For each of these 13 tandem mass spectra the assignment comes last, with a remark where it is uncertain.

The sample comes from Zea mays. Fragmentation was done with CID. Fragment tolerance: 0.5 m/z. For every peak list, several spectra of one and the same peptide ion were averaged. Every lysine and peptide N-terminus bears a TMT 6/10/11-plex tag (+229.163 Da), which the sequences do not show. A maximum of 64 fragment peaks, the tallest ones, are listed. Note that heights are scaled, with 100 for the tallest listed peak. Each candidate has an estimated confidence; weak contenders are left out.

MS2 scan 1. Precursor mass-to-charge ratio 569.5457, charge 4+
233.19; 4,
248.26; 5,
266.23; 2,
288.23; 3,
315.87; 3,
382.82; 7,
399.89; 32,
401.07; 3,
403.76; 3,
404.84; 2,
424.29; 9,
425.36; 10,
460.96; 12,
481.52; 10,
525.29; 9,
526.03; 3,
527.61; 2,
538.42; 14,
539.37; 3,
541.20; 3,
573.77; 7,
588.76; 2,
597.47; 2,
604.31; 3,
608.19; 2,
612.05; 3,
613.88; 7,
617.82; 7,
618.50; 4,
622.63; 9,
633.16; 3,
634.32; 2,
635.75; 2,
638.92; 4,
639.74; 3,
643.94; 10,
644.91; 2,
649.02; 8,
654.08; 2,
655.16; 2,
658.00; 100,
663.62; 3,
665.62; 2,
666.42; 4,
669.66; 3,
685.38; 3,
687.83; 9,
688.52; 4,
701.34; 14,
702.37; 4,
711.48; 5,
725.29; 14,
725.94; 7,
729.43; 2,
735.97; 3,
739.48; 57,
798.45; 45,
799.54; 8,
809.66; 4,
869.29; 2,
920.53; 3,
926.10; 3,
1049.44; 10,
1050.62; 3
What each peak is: 288.23 -> y2; 399.89 -> y6^2; 424.29 -> b2; 425.36 -> y3; 460.96 -> b6^2; 481.52 -> y7^2; 525.29 -> b7^2; 538.42 -> y4; 539.37 -> y4 isotope; 573.77 -> b8^2; 622.63 -> b9^2; 649.02 -> b10-18^2; 658.00 -> b10^2; 701.34 -> y5; 702.37 -> y5 isotope; 735.97 -> y12^2; 739.48 -> b11^2; 798.45 -> y6; 799.54 -> y6 isotope; 920.53 -> b6; 926.10 -> b14^2; 1049.44 -> b7; 1050.62 -> b7 isotope
Best candidate: GHPHFDEPPAYPYLHIR
Certainty: 99%

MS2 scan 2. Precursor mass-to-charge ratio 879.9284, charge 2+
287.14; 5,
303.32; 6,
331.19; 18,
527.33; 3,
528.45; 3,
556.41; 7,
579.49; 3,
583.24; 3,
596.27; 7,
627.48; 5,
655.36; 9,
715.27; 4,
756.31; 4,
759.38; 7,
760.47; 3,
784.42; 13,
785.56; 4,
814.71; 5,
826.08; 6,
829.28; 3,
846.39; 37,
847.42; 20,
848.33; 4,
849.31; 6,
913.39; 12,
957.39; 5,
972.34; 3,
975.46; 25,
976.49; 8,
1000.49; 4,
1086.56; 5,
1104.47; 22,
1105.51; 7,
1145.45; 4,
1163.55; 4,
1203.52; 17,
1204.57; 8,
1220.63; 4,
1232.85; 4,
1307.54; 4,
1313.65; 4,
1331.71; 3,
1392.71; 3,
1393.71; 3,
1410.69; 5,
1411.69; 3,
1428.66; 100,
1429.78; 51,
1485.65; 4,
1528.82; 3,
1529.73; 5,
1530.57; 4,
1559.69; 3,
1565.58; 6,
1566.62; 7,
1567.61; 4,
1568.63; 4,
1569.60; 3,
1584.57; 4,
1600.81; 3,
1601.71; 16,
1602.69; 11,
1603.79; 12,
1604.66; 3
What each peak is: 303.32 -> a1; 331.19 -> b1; 556.41 -> b3; 596.27 -> y6; 627.48 -> a4; 655.36 -> b4; 759.38 -> y7; 760.47 -> y7 isotope; 784.42 -> b5; 785.56 -> b5 isotope; 829.28 -> y8-17; 846.39 -> y8; 847.42 -> y8 isotope; 913.39 -> b6; 957.39 -> y9-18; 975.46 -> y9; 976.49 -> y9 isotope; 1000.49 -> b7; 1104.47 -> y10; 1105.51 -> y10 isotope; 1163.55 -> b8; 1203.52 -> y11; 1204.57 -> y11 isotope; 1220.63 -> b9; 1307.54 -> b10; 1313.65 -> y12-18; 1331.71 -> y12; 1410.69 -> y13-18; 1428.66 -> y13; 1429.78 -> y13 isotope
Best candidate: TPQVEESYGSGYGR
Certainty: 99%

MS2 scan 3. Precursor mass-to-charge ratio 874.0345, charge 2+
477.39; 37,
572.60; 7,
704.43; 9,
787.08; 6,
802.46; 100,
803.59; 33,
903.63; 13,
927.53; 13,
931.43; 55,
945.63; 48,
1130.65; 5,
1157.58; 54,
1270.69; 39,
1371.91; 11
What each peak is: 477.39 -> y2; 802.46 -> b6; 803.59 -> b6 isotope; 903.63 -> a7; 927.53 -> y6-18; 931.43 -> b7; 945.63 -> y6; 1130.65 -> y8-17; 1157.58 -> b9; 1270.69 -> b10; 1371.91 -> b11
Best candidate: GLLSSDEILLTK
Certainty: 90%

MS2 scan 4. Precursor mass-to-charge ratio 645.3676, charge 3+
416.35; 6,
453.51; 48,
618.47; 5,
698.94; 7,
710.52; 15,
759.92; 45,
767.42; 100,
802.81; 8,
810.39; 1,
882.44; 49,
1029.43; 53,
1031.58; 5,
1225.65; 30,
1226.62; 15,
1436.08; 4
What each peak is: 416.35 -> y4; 453.51 -> b6^2; 618.47 -> y6-18; 759.92 -> b11^2; 767.42 -> y7; 882.44 -> y8; 1029.43 -> y9; 1225.65 -> y11; 1226.62 -> y11 isotope
Best candidate: RIPIPVFDMYGIGAR
Certainty: 90%

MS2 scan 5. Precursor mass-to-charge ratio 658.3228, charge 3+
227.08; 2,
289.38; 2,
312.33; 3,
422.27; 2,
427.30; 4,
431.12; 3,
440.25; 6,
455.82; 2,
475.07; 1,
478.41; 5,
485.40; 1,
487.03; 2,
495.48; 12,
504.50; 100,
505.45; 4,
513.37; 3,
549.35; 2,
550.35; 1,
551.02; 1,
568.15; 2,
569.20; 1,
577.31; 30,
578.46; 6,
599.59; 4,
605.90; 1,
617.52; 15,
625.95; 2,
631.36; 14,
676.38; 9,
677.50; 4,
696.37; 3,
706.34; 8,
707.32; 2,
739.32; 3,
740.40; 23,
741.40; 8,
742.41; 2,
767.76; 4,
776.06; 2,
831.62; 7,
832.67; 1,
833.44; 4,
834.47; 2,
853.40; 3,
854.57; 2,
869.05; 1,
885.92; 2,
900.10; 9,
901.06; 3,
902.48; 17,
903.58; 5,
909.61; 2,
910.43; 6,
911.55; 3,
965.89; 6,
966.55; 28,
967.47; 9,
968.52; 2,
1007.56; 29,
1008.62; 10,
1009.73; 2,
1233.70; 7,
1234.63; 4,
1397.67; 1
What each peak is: 312.33 -> y2; 422.27 -> y3-18; 427.30 -> y6^2; 440.25 -> y3; 455.82 -> y7^2; 478.41 -> b2; 495.48 -> y8-18^2; 504.50 -> y8^2; 549.35 -> a3; 577.31 -> y4 or b3; 617.52 -> y10^2; 706.34 -> y5; 707.32 -> y5 isotope; 739.32 -> y12-18^2; 740.40 -> b4; 741.40 -> b4 isotope; 831.62 -> b12^2; 853.40 -> y6; 900.10 -> b13^2; 910.43 -> y7; 911.55 -> y7 isotope; 966.55 -> b6; 967.47 -> b6 isotope; 1007.56 -> y8; 1008.62 -> y8 isotope; 1233.70 -> y10; 1234.63 -> y10 isotope
Best candidate: TM(ox)VYPEPGFEHQHR
Certainty: 99%

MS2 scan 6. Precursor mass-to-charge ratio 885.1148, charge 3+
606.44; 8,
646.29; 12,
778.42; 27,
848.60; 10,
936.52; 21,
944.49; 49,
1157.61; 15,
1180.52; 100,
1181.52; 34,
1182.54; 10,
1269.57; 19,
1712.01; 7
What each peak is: 606.44 -> a4; 778.42 -> b6; 936.52 -> b8; 1180.52 -> b10; 1181.52 -> b10 isotope; 1269.57 -> y8
Best candidate: ASVFGSSAEDGFLNVWDHEK
Certainty: 60%

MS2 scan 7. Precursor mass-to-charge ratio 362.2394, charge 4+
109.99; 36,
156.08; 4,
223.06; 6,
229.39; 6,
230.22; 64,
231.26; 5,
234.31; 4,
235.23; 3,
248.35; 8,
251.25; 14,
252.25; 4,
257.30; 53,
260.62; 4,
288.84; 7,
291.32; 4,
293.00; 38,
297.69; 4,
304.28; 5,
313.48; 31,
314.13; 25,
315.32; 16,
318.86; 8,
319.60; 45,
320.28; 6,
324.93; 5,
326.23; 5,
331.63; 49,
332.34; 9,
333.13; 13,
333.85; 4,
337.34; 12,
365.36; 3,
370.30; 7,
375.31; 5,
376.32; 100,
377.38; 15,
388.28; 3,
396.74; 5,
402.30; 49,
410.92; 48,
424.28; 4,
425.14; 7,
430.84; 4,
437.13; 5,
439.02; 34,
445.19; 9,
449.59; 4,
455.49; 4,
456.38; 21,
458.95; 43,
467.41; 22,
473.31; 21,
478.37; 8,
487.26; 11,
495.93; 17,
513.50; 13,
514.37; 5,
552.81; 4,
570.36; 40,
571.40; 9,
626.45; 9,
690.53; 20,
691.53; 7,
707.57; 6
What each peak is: 109.99 -> imm. H; 257.30 -> y2^2; 293.00 -> y5^3; 370.30 -> y4^2; 376.32 -> y1; 377.38 -> y1 isotope; 410.92 -> b5^2; 439.02 -> y5^2; 456.38 -> b2; 467.41 -> b6^2; 495.93 -> y6^2; 513.50 -> y2; 514.37 -> y2 isotope; 570.36 -> b3; 571.40 -> b3 isotope; 626.45 -> y3; 707.57 -> b4
Best candidate: ILNHLIHK
Certainty: 99%

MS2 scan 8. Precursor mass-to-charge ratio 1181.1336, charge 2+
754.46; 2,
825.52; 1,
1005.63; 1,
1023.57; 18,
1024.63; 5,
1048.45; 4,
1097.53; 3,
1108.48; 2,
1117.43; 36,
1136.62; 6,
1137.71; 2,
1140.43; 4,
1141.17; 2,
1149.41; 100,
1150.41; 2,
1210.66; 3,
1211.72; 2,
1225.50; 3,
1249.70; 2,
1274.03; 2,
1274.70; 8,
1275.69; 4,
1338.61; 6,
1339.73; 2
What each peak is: 825.52 -> y6; 1023.57 -> y8; 1024.63 -> y8 isotope; 1136.62 -> y9; 1137.71 -> y9 isotope; 1225.50 -> b8; 1338.61 -> b9; 1339.73 -> b9 isotope
Best candidate: LAM(ox)QEFM(ox)ILPTGASSFK
Certainty: 90%

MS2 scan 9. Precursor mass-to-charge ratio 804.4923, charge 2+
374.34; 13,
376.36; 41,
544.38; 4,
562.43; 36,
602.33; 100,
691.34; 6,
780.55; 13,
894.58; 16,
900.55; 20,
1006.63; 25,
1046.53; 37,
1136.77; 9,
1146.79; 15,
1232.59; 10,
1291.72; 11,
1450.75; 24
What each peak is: 374.34 -> b2; 376.36 -> y1; 544.38 -> y3-18; 562.43 -> y3; 602.33 -> b4; 691.34 -> y4-18; 780.55 -> y5; 1006.63 -> y7; 1046.53 -> b8; 1232.59 -> b10; 1291.72 -> y10
Best candidate: SGVEILAFVSK
Certainty: 99%

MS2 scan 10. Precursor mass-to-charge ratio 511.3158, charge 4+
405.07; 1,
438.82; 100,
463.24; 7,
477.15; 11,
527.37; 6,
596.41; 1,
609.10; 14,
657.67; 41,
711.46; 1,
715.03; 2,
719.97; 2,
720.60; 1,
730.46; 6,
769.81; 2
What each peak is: 438.82 -> y9^3; 463.24 -> b7^2; 477.15 -> y10^3; 527.37 -> b3; 609.10 -> y8^2; 657.67 -> y9^2; 715.03 -> y10^2; 769.81 -> b12^2
Best candidate: ALLSDPVFRPLVEK
Certainty: 90%

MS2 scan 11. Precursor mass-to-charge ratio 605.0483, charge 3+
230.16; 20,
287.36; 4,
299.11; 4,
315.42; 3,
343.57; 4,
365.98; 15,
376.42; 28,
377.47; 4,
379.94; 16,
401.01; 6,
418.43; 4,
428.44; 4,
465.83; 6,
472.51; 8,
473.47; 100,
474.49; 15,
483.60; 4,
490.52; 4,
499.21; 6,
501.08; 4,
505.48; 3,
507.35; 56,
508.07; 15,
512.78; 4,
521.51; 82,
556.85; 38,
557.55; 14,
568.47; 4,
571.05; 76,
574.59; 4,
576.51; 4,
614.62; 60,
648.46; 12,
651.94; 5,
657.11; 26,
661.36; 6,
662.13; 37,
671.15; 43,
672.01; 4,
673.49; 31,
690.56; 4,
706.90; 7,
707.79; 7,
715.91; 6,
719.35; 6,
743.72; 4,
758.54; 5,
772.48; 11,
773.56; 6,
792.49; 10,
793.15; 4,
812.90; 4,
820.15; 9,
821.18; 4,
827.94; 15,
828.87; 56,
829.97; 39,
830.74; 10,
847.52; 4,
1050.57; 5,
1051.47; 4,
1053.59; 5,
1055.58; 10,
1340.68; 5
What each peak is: 287.36 -> b1; 376.42 -> y1; 377.47 -> y1 isotope; 379.94 -> b3^2; 428.44 -> b4^2; 473.47 -> y2; 474.49 -> y2 isotope; 521.51 -> b5^2; 568.47 -> y3-18; 571.05 -> b6^2; 614.62 -> b7^2; 662.13 -> b8-18^2; 671.15 -> b8^2; 673.49 -> y4; 706.90 -> y8^2; 758.54 -> b3; 772.48 -> y5; 773.56 -> y5 isotope; 1055.58 -> y7; 1340.68 -> b8
Best candidate: GNKPWVSLPK
Certainty: 99%

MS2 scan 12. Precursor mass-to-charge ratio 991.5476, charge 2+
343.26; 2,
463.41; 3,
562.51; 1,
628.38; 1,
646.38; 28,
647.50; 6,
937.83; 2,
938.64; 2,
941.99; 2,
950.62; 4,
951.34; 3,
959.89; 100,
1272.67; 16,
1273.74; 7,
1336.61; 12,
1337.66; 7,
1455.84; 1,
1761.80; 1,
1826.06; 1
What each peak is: 343.26 -> b1; 463.41 -> y2; 562.51 -> y3; 628.38 -> b4-18; 646.38 -> b4; 647.50 -> b4 isotope; 1336.61 -> y10; 1337.66 -> y10 isotope
Best candidate: LSTDPTTTNM(ox)LVSK
Certainty: 90%

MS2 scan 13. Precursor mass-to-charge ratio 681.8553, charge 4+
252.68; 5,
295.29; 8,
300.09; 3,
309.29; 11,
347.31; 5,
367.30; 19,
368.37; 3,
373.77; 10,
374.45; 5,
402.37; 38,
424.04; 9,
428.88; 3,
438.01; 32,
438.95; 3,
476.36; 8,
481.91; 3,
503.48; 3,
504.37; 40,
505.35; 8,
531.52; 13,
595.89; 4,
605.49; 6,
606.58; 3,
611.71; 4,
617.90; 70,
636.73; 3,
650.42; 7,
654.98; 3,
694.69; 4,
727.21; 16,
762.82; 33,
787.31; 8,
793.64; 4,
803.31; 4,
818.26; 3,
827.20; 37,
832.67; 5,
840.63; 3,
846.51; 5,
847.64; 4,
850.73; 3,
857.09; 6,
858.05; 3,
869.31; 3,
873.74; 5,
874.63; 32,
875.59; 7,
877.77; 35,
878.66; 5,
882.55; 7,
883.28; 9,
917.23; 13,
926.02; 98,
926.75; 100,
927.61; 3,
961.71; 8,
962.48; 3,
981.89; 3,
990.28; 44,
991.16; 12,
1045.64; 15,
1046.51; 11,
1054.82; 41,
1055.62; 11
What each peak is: 309.29 -> b3^2; 347.31 -> y3; 367.30 -> b1; 368.37 -> b1 isotope; 373.77 -> b4^2; 402.37 -> b5^2; 438.01 -> b6^2; 504.37 -> b2; 505.35 -> b2 isotope; 531.52 -> y7^2; 605.49 -> y5; 606.58 -> y5 isotope; 617.90 -> y14^3; 727.21 -> y10^2; 762.82 -> y11^2; 827.20 -> y12^2; 832.67 -> b13^2; 874.63 -> b6; 875.59 -> b6 isotope; 877.77 -> y13^2; 917.23 -> y14-18^2; 926.02 -> y14^2; 961.71 -> y15^2; 990.28 -> y16^2; 1045.64 -> y17-18^2; 1054.82 -> y17^2
Best candidate: HHIEGAPTEADFEVKEETAR
Certainty: 99%